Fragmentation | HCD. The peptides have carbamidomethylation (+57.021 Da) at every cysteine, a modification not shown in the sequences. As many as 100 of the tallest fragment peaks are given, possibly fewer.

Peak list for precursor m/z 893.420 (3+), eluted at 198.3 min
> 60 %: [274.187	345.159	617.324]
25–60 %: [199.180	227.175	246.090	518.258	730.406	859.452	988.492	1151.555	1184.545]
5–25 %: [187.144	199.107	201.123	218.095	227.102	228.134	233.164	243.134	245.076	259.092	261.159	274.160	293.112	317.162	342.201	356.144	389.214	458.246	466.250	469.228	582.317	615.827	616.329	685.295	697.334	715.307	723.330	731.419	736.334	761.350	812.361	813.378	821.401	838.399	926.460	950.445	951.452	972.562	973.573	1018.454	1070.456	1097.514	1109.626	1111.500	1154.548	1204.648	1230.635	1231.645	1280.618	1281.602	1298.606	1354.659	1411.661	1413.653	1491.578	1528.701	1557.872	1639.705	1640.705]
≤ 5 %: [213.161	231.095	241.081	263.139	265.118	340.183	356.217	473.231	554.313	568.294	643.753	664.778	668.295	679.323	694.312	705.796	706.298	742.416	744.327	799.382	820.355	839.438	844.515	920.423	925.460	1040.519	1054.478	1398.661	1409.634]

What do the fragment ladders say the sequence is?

Neutral mass 2677.238 Da (precursor m/z 893.420, 3+).

y ions read from the C-terminal end; the starting point is water plus a proton (19.018):
y2 274.187: +255.169 = a gap that may be R + V (this step gives no order)
y3 389.214: +115.027 = D
y4 518.258: +129.044 = E
y5 617.324: +99.066 = V
y6 730.406: +113.082 = L/I
y7 859.452: +129.046 = E
y8 988.492: +129.040 = E
y9 1151.555: +163.063 = Y
y11 1409.634: +258.079 = tentatively E + E
y13 1639.705: +230.071 = a gap that may be D + D, or E + T (this step gives no order)
Beyond the last y ion, up to the whole peptide (MH+): 1038.54 = a gap, not read here

b ions, from the N-terminus, starting at a proton (1.007):
b2 246.090: +245.083 = a gap that may be M + N (this step gives no order)
b3 345.159: +99.069 = V
b4 458.246: +113.087 = L/I
b 813.378: +355.132 = a gap, not read here
b 926.460: +113.082 = L/I

Across the two ladders, b 926.460 to the complement of y 1639.705: 113.09 = L/I

Together the steps give [245.083 Da]VL[355.132 Da]LL[230.071 Da][258.079 Da]YEELVED[255.169 Da], with each open stretch written as its mass. I and L are not distinguished.

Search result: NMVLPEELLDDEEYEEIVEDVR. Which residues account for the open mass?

245.083 Da is NM, whose residues add up to 245.083.
355.132 Da is PEE, whose residues add up to 355.138.
230.071 Da is DD, whose residues add up to 230.054.
258.079 Da is EE, whose residues add up to 258.085.
255.169 Da is VR, whose residues add up to 255.170.
Total: 2677.232 Da calculated, 2677.238 Da from the precursor.

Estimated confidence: 0.99
Assigned peaks: 199.107 = PE-CO internal, 199.180 = LL-CO internal, 213.161 = VL internal, 218.095 = a2, 227.102 = PE internal, 227.175 = LL internal, 231.095 = EE-CO internal, 241.081 = EE-H2O internal, 243.134 = EL internal, 245.076 = DE internal, 246.090 = b2, 259.092 = EE internal, 265.118 = EY-CO internal, 274.187 = y2, 293.112 = EY internal, 317.162 = a3, 340.183 = LPE internal, 342.201 = LLD internal, 345.159 = b3, 356.144 = PEE internal, 356.217 = ELL internal, 389.214 = y3, 458.246 = b4, 469.228 = LPEE internal, 518.258 = y4, 582.317 = PEELL internal, 617.324 = y5, 697.334 = PEELLD internal, 730.406 = y6, 813.378 = b7, 820.355 = y13++, 859.452 = y7, 926.460 = b8, 988.492 = y8, 1151.555 = y9, 1280.618 = y10, 1398.661 = b12, 1409.634 = y11, 1639.705 = y13, 1640.705 = y13 13C